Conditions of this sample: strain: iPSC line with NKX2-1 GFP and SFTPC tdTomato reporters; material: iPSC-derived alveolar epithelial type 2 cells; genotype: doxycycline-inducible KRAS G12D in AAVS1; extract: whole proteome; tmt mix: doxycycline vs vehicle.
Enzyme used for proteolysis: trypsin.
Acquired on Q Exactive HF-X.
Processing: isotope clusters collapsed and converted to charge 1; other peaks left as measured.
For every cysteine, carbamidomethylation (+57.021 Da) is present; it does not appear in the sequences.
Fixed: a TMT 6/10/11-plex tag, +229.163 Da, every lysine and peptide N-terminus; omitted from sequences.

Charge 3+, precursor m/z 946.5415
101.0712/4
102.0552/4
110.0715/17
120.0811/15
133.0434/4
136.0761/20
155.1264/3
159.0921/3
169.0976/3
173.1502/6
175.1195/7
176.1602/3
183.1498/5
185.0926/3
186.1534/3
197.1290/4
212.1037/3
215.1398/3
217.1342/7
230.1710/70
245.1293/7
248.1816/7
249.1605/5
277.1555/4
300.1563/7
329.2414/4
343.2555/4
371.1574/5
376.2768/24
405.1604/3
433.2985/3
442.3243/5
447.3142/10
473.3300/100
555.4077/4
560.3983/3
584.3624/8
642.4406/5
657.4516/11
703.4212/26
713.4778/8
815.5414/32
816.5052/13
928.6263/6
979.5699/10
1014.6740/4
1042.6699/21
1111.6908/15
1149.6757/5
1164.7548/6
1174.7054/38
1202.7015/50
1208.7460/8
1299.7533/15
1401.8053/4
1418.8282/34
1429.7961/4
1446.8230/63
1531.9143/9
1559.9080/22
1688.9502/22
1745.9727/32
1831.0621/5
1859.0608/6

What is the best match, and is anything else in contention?
LKDLNCPFLEGLYITEPK
Confidence in the match: near certain

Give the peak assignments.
{"102.0552": "imm E", "120.0811": "imm F", "133.0434": "imm C(cam)", "136.0761": "imm Y", "197.1290": "int. IT-H2O", "215.1398": "int. IT", "217.1342": "int. PF-CO", "230.1710": "intact tag", "245.1293": "int. PF", "249.1605": "int. LY-CO", "277.1555": "int. LY", "300.1563": "int. LEG", "343.2555": "b1", "376.2768": "y1", "405.1604": "int. CPF", "473.3300": "y2", "584.3624": "y3-H2O", "703.4212": "y4", "815.5414": "b3", "816.5052": "y5", "928.6263": "b4", "979.5699": "y6", "1014.6740": "a5", "1042.6699": "b5", "1149.6757": "y8", "1174.7054": "a6", "1202.7015": "b6", "1299.7533": "b7", "1418.8282": "a8", "1429.7961": "b8-NH3", "1446.8230": "b8", "1531.9143": "a9", "1559.9080": "b9", "1688.9502": "b10", "1745.9727": "b11", "1831.0621": "a12", "1859.0608": "b12"}

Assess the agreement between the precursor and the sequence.
Theory gives m/z 946.5412; the error is then +0.3 ppm.

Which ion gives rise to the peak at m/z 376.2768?
The peak at m/z 376.2768 is y1: the last residue (K), charge 1+.